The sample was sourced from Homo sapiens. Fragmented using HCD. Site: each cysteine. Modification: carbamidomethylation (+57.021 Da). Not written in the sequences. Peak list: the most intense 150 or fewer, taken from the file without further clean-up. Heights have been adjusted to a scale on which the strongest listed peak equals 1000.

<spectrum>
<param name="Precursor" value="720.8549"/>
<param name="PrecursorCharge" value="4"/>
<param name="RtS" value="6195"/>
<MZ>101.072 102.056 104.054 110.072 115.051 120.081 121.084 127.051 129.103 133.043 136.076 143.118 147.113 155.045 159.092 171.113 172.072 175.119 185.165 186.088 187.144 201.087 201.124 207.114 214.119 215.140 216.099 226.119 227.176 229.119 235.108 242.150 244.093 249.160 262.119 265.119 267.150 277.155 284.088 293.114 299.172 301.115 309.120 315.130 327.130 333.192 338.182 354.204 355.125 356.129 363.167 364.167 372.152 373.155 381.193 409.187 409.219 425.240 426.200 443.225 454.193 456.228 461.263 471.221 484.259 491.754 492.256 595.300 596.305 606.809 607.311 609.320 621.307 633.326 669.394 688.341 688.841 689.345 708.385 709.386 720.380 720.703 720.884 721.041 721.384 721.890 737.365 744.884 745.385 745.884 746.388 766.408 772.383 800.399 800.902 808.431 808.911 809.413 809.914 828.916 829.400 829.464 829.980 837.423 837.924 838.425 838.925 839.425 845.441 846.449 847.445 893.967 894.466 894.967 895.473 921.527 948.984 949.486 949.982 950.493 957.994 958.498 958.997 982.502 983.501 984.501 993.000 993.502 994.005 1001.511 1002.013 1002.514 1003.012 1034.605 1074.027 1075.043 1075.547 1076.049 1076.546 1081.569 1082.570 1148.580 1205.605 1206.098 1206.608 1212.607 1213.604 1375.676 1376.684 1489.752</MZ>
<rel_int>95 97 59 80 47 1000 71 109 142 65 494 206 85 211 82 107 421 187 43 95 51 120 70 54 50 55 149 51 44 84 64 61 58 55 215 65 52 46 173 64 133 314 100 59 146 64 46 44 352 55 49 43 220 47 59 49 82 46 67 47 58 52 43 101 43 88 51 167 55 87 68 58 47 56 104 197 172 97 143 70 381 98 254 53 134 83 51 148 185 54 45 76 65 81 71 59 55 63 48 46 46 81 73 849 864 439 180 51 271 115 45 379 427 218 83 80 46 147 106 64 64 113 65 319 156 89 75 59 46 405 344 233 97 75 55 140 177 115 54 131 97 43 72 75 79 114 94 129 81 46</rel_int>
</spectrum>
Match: GNEAVGGFFSQIGQLYMVHHLWAYR (confidence 0.99)
PTMs: none
Molecular formula: C134H190N36O34S
Source protein: Protein NipSnap homolog 2 (NIPSNAP2, O75323)
Organism: Homo sapiens
Precursor neutral mass: 2879.390 Da
Assignments: {"175.119": "y1", "338.182": "y2", "409.219": "y3", "595.300": "y4", "708.385": "y5", "845.441": "y6", "982.502": "y7", "491.754": "y7++", "1081.569": "y8", "1212.607": "y9", "606.809": "y9++", "1375.676": "y10", "688.341": "y10++", "744.884": "y11++", "808.911": "y12++", "837.423": "y13++", "893.967": "y14++", "957.994": "y15++", "1001.511": "y16++", "1075.043": "y17++", "1148.580": "y18++", "1205.605": "y20++", "172.072": "b2", "301.115": "b3", "372.152": "b4", "471.221": "b5", "800.399": "y12-NH3++", "828.916": "y13-NH3++", "949.486": "y15-NH3++", "993.000": "y16-NH3++", "155.045": "b2-NH3", "284.088": "b3-NH3", "355.125": "b4-NH3", "454.193": "b5-NH3", "443.225": "a5", "115.051": "internal GG", "143.118": "internal AV-CO", "171.113": "internal AV", "186.088": "internal GQ", "201.087": "internal EA", "207.114": "internal FS-CO", "214.119": "internal VGG", "216.099": "internal SQ", "235.108": "internal FS", "242.150": "internal QI", "244.093": "internal NE", "249.160": "internal LY-CO", "262.119": "internal GGF", "277.155": "internal LY", "299.172": "internal QIG", "315.130": "internal NEA", "363.167": "internal FSQ", "409.187": "internal GGFF", "101.072": "Q immonium", "102.056": "E immonium", "104.054": "M immonium", "110.072": "H immonium", "120.081": "F immonium", "136.076": "Y immonium", "159.092": "W immonium", "121.084": "F immonium isotope", "356.129": "b4-NH3 isotope", "373.155": "b4 isotope", "492.256": "y7++ isotope", "596.305": "y4 isotope", "607.311": "y9++ isotope", "688.841": "y10++ isotope", "689.345": "y10++ 2nd isotope", "709.386": "y5 isotope", "745.385": "y11++ isotope", "745.884": "y11++ 2nd isotope", "746.388": "y11++ 3rd isotope", "800.902": "y12-NH3++ isotope", "809.413": "y12++ isotope", "809.914": "y12++ 2nd isotope", "837.924": "y13++ isotope", "838.425": "y13++ 2nd isotope", "838.925": "y13++ 3rd isotope", "846.449": "y6 isotope", "847.445": "y6 2nd isotope", "894.466": "y14++ isotope", "894.967": "y14++ 2nd isotope", "895.473": "y14++ 3rd isotope", "949.982": "y15-NH3++ isotope", "958.498": "y15++ isotope", "958.997": "y15++ 2nd isotope", "983.501": "y7 isotope", "984.501": "y7 2nd isotope", "993.502": "y16-NH3++ isotope", "994.005": "y16-NH3++ 2nd isotope", "1002.013": "y16++ isotope", "1002.514": "y16++ 2nd isotope", "1003.012": "y16++ 3rd isotope", "1075.547": "y17++ isotope", "1076.049": "y17++ 2nd isotope", "1076.546": "y17++ 3rd isotope", "1082.570": "y8 isotope", "1206.098": "y20++ isotope", "1206.608": "y20++ 2nd isotope", "1213.604": "y9 isotope", "1376.684": "y10 isotope"}